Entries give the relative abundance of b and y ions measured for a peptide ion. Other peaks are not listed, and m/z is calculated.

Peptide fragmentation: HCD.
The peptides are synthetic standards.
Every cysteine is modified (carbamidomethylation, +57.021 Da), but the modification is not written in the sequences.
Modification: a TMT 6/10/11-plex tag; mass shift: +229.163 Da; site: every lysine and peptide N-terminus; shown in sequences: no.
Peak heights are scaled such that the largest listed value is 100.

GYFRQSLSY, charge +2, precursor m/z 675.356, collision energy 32
182.08  52.5 y(1); 269.11  100.0 y(2); 287.19  26.2 b(1); 377.22  68.8 b(4) 2+;
382.20  6.2 y(3); 441.25  13.7 b(5) 2+; 450.26  65.0 b(2); 484.76  41.3 b(6) 2+;
541.30  56.2 b(7) 2+; 584.82  83.7 b(8) 2+; 597.32  71.2 b(3); 753.42  36.3 b(4);
900.46  27.5 y(7); 968.52  13.7 b(6); 1063.52  18.8 y(8); 1081.60  11.2 b(7)

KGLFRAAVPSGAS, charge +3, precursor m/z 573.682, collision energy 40
106.05  51.4 y(1); 177.09  28.4 y(2); 234.11  4.1 y(3); 294.22  4.1 b(1) 2+;
321.14  5.4 y(4); 322.73  4.1 b(2) 2+; 379.27  10.8 b(3) 2+; 418.19  27.0 y(5);
452.80  9.5 b(4) 2+; 530.86  23.0 b(5) 2+; 566.37  20.3 b(6) 2+; 601.89  100.0 b(7) 2+;
651.43  90.5 b(8) 2+; 699.95  4.1 b(9) 2+; 743.47  40.6 b(10) 2+; 771.98  77.1 b(11) 2+;
807.50  5.4 b(12) 2+; 1132.61  5.4 y(12)

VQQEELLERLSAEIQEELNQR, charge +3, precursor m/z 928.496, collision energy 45
175.12  85.0 y(1); 303.18  25.0 y(2); 329.24  77.0 b(1); 417.22  16.0 y(3);
457.30  57.0 b(2); 530.30  46.0 y(4); 585.36  41.0 b(3); 659.35  32.0 y(5);
677.88  8.0 b(9) 2+; 714.40  50.0 b(4); 734.42  2.0 b(10) 2+; 777.94  7.0 b(11) 2+;
788.39  14.0 y(6); 793.42  7.0 y(13) 2+; 813.46  10.0 b(12) 2+; 843.44  100.0 b(5);
857.94  2.0 y(14) 2+; 877.98  45.0 b(13) 2+; 914.48  2.0 y(15) 2+; 916.45  16.0 y(7);
934.52  8.0 b(14) 2+; 956.53  53.0 b(6); 971.02  4.0 y(16) 2+; 998.55  10.0 b(15) 2+;
1029.53  26.0 y(8); 1035.54  3.0 y(17) 2+; 1063.07  6.0 b(16) 2+; 1069.61  18.0 b(7);
1127.59  3.0 b(17) 2+; 1158.57  10.0 y(9); 1198.65  11.0 b(8); 1229.61  11.0 y(10);
1305.18  2.0 b(20) 2+; 1316.64  20.0 y(11); 1429.73  14.0 y(12)

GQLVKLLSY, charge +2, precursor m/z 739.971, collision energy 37
269.11  4.0 y(2); 287.19  13.0 b(1); 415.25  31.0 b(2); 492.83  77.0 b(5) 2+;
528.33  40.0 b(3); 549.38  100.0 b(6) 2+; 605.92  95.0 b(7) 2+; 627.40  45.0 b(4);
649.43  52.0 b(8) 2+; 852.54  31.0 y(5); 951.61  18.0 y(6); 984.66  5.0 b(5);
1064.69  11.0 y(7); 1097.74  3.0 b(6); 1192.75  5.0 y(8); 1210.83  1.0 b(7)

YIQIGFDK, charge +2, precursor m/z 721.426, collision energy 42
376.28  69.0 y(1); 393.23  100.0 b(1); 491.30  13.0 y(2); 506.32  45.0 b(2);
634.38  57.0 b(3); 638.37  7.0 y(3); 695.39  32.0 y(4); 747.46  8.0 b(4);
804.48  6.0 b(5); 808.48  14.0 y(5); 936.54  5.0 y(6); 951.55  2.0 b(6);
1049.62  4.0 y(7); 1066.58  4.0 b(7)